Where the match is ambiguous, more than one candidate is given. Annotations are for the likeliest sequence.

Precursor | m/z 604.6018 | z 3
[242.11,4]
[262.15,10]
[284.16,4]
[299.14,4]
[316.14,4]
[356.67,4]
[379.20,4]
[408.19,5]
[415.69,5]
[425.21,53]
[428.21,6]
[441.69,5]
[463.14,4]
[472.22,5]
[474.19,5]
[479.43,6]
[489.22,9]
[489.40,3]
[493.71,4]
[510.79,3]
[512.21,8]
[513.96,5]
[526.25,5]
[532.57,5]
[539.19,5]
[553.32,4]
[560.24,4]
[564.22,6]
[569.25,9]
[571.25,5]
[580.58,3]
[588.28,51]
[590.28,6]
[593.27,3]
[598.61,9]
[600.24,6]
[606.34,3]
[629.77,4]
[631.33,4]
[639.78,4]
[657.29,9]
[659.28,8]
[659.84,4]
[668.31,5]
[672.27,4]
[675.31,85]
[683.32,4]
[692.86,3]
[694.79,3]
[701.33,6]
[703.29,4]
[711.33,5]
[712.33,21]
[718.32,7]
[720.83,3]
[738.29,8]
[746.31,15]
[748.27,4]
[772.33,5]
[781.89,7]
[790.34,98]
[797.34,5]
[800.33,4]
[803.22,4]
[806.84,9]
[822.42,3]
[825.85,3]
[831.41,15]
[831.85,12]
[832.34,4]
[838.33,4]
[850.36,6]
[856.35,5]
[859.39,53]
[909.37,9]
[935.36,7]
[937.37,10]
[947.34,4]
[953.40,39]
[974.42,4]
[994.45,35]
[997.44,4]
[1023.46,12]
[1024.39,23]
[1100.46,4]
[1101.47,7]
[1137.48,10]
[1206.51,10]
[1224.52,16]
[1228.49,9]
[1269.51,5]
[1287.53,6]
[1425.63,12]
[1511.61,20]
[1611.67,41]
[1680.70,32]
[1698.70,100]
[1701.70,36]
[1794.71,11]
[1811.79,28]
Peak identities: y(2) at 262.15, y(3) at 425.21, y(4) at 588.28, y(5) at 675.31, y(6) at 790.34, y(7) at 953.40, y(8) at 1100.46, y(13) at 1611.67, y(14) at 1698.70, b(5) at 526.25, b(7) at 712.33, b(7)(2+) at 356.67, b(8) at 859.39, b(10) at 1137.48, b(10)(2+) at 569.25, b(11) at 1224.52, y(3)-NH3 at 408.19, y(4)-NH3 at 571.25, y(5)-H2O at 657.29, y(6)-H2O at 772.33, y(10)-NH3 at 1269.51, y(11)-H2O(2+) at 703.29, y(13)-H2O(2+) at 797.34, y(14)-H2O at 1680.70, b(3)-H2O at 284.16, b(10)-H2O(2+) at 560.24, b(11)-H2O at 1206.51, prec at 1811.79
Proposed sequence: LSTSHGEFYDSYYSR
Estimated probability: 99%
Modified residues: none | Chemical formula: C81H110N20O28 | Calculated monoisotopic mass: 1810.7798 Da | Mass error: +2.1 ppm | Explained intensity: 58% | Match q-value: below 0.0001 | From protein: SusC-like TonB-dependent receptor (Fjoh_3127, A5FF77) | Measured neutral mass: 1810.784 Da

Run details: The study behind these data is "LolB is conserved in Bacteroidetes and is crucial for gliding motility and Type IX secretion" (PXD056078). Source organism: Flavobacterium johnsoniae. Enzymatic digestion was performed using trypsin. Measurements were performed with timsTOF Pro as the instrument.